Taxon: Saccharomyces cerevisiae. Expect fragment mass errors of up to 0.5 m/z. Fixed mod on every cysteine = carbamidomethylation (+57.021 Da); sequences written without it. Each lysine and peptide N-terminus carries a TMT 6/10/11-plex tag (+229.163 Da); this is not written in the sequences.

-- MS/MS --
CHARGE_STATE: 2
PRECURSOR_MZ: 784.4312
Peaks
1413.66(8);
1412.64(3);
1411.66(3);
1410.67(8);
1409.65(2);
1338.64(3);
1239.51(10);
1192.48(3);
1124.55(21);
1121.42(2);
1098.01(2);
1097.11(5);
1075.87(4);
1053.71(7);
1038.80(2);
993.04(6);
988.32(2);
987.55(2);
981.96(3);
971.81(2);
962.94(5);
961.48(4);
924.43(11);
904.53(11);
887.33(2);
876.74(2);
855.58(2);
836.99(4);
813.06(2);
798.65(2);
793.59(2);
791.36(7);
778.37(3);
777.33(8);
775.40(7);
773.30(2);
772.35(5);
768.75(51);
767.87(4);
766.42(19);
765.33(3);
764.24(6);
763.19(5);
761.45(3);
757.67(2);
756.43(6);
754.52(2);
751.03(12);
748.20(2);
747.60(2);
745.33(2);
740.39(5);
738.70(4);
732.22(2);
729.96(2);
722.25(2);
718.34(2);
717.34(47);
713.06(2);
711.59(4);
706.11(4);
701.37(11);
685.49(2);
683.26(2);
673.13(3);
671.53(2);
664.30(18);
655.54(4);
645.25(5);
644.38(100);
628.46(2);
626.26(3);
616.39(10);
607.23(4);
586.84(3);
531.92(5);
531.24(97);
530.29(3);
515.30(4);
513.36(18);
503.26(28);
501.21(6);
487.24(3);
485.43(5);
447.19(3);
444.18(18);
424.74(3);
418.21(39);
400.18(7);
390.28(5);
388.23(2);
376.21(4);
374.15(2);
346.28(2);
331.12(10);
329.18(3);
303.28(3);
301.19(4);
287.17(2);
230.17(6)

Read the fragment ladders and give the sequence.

The precursor, m/z 784.4312 with charge state 2+, has neutral mass 1566.848 Da.

The y-ion series, read from the C-terminus, with a start of 19.018 (water plus a proton):
y1 376.21: +357.19 = K(+229.16)
y2 447.19: +70.98 = A
y3 607.23: +160.04 = C(+57.02)
y4 664.30: +57.07 = G
y5 777.33: +113.03 = L/I
y6 924.43: +147.10 = F
y8 1124.55: +200.12 = a gap that may be A + E, or L/I + S, or T + V (this step gives no order)
y9 1239.51: +114.96 = D
What is left from the last y ion to MH+: 328.35 = V with the terminal +229.16

Beginning at a proton (1.007), read the b ions from the N-terminus:
b1 329.18: +328.17 = V with the terminal +229.16
b2 444.18: +115.00 = D
b3 515.30: +71.12 = A
b4 644.38: +129.08 = E
b5 791.36: +146.98 = F
b6 904.53: +113.17 = L/I
b7 961.48: +56.95 = G
b9 1192.48: +231.00 = a gap that may be A + C(+57.02) (this step gives no order)
End of the b ladder to MH+ - H2O: 357.36 = K(+229.16)

Record: peptide VDAEFIGCAK, matched; mass 1566.848 Da, calculated. These steps cannot tell L from I.

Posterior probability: 99%
Peak identities: a1 301.19, b1 329.18, y1 376.21, b2 444.18, y2 447.19, a3 487.24, b3 515.30, y3 607.23, a4 616.39, b4-H2O 626.26, b4 644.38, b4 13C 645.25, y4 664.30, p-H2O^2 775.40, y5 777.33, y5 13C 778.37, b5 791.36, b6 904.53, y6 924.43, b7 961.48, y8 1124.55, b9 1192.48, y9 1239.51